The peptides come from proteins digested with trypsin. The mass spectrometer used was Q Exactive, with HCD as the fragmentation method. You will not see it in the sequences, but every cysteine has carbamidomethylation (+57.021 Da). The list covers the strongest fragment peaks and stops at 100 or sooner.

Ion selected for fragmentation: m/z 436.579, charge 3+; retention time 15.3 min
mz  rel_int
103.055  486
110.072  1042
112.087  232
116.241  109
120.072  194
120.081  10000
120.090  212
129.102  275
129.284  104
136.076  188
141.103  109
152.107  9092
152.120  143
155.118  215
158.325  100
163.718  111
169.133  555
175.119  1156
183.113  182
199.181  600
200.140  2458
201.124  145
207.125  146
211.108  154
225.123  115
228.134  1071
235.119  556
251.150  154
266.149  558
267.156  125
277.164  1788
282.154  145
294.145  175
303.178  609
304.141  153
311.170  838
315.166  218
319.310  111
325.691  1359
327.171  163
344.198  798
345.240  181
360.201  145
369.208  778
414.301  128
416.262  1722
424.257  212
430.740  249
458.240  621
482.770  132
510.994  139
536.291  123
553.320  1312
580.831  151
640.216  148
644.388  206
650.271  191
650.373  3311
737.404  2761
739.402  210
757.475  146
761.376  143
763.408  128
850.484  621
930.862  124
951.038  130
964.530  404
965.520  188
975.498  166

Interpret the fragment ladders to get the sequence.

Neutral mass 1306.715 Da (precursor m/z 436.579, 3+).

y ladder as read from the C-terminus, with water plus a proton (19.018) as the base:
y1 175.119: +156.101 = R
y2 303.178: +128.059 = Q
y3 416.262: +113.084 = L/I
y4 553.320: +137.058 = H
y5 650.373: +97.053 = P
y6 737.404: +87.031 = S
y7 850.484: +113.080 = L/I
y8 964.530: +114.046 = N
Delta mass, final y ion to intact peptide (MH+): 343.19 = a gap of unknown composition

Stepping through the b ions from the N-terminus, beginning from a proton (1.007):
b? 344.198: +343.191 = a gap of unknown composition
b? 458.240: +114.042 = N

Result: (343.191 Da)NLSPHLQR, incomplete where a mass is shown. Mass does not tell L from I, so L stands for either.

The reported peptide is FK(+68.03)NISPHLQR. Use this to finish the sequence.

343.191 = FK(+68.03) (calculated 343.190)
Whole peptide: calculated 1306.715 Da, measured 1306.715.

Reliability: near certain
Explained peaks: 175.119: y1+ | 303.178: y2+ | 416.262: y3+ | 553.320: y4+ | 277.164: y4++ | 650.373: y5+ | 325.691: y5++ | 737.404: y6+ | 369.208: y6++ | 850.484: y7+ | 964.530: y8+ | 482.770: y8++ | 580.831: y9++ | 344.198: b2+ | 458.240: b3+ | 536.291: y4-NH3+ | 360.201: y6-H2O++ | 327.171: b2-NH3+ | 183.113: internal IS-H2O | 200.140: internal NI-CO | 201.124: internal IS | 207.125: internal PH-CO | 228.134: internal NI | 235.119: internal PH | 251.150: internal HL | 311.170: internal K(+68.03)N | 315.166: internal NIS | 424.257: internal K(+68.03)NI | 110.072: immonium H | 112.087: immonium R-NH3 | 120.081: immonium F